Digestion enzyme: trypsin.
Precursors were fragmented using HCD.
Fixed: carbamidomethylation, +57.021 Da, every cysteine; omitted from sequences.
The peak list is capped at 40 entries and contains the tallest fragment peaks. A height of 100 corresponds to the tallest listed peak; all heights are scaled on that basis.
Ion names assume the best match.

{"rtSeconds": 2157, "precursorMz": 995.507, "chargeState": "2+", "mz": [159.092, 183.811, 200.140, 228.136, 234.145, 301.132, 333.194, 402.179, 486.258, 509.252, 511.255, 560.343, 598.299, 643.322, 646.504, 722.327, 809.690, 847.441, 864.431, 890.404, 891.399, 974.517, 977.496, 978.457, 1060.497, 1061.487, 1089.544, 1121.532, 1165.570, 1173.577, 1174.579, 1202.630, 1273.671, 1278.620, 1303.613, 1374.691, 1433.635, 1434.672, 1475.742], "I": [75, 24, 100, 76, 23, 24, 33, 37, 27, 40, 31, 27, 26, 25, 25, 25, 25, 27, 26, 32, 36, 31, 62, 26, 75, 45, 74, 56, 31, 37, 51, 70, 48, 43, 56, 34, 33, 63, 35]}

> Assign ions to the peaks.
560.34 → y5
974.52 → y9
1089.54 → y10 +N[Deamidated]
1202.63 → y11 +L
1273.67 → y12 +A
301.13 → b2 +WN
402.18 → b3 +T
598.30 → b5-H2O
159.09 → imm(W)

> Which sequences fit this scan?
WNTLTTALN[Deamidated]GIEDSLNVK - 90%

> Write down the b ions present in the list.
b2 and b3.